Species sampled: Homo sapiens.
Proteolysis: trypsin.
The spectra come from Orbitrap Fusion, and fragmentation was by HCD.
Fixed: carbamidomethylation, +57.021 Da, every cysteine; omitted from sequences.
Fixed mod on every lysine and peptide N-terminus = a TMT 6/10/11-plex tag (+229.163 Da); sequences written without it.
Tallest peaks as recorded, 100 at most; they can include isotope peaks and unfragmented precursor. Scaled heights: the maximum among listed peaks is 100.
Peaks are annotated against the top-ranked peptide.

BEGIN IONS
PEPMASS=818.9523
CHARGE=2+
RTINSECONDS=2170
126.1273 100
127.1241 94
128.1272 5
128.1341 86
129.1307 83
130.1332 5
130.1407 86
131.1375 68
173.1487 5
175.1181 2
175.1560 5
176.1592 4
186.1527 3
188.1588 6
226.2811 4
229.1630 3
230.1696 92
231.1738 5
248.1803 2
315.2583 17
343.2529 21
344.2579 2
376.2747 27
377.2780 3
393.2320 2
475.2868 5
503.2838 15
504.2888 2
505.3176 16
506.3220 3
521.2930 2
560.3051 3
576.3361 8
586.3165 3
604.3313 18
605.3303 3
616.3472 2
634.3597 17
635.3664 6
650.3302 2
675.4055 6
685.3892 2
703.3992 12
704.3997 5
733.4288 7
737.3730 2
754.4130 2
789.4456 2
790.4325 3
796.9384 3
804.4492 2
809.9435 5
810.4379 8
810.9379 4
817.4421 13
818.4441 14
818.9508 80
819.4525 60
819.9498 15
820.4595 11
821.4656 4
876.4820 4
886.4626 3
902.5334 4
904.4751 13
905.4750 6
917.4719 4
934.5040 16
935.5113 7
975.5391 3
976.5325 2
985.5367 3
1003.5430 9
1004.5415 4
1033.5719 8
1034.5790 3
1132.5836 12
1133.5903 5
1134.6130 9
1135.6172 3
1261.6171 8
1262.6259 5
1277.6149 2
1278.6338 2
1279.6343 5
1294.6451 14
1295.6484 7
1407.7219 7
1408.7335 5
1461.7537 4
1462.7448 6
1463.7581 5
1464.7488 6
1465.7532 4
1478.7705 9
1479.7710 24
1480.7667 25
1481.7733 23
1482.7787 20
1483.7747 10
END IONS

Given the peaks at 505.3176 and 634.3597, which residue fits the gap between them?
A residue mass of 129.0426, that of glutamate (E), matches the observed gap of 129.0421.

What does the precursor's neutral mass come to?
Taking the proton mass 1.00728 off the m/z and then multiplying by 2 gives 1635.890 Da.

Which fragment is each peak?
376.27 y1 | 505.32 y2 | 634.36 y3 | 733.43 y4 | 934.50 y6 | 1033.57 y7 | 1134.61 y8 | 1294.65 y9 | 343.25 b1 | 503.28 b2 | 604.33 b3 | 703.40 b4 | 904.48 b6 | 1003.54 b7 | 1132.58 b8 | 1261.62 b9 | 616.35 y3-H2O | 917.47 y6-NH3 | 1277.61 y9-NH3 | 586.32 b3-H2O | 685.39 b4-H2O | 886.46 b6-H2O | 985.54 b7-H2O | 315.26 a1 | 475.29 a2 | 576.34 a3 | 675.41 a4 | 876.48 a6 | 809.94 p-H2O^2 | 810.44 p-NH3^2 | 818.95 p^2 | 230.17 tag ion | 126.13 reporter ion | 127.12 reporter ion | 128.13 reporter ion | 128.13 reporter ion | 129.13 reporter ion | 130.13 reporter ion | 130.14 reporter ion | 131.14 reporter ion | 231.17 tag ion isotope | 344.26 b1 isotope | 377.28 y1 isotope | 504.29 b2 isotope | 506.32 y2 isotope | 605.33 b3 isotope | 635.37 y3 isotope | 704.40 b4 isotope | 810.94 p-NH3^2 isotope | 819.45 p^2 isotope | 819.95 p^2 2nd isotope | 905.48 b6 isotope | 935.51 y6 isotope | 1004.54 b7 isotope | 1034.58 y7 isotope | 1133.59 b8 isotope | 1135.62 y8 isotope | 1262.63 b9 isotope | 1295.65 y9 isotope

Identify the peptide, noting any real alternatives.
LCTVNSVEEK
Confidence in the match: 98%
Competing matches: -

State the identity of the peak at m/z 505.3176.
m/z 505.3176 is assigned as y2, that is, the last 2 residues (EK), charge 1+.

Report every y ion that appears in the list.
y1, y2, y3, y4, y6, y7, y8 and y9.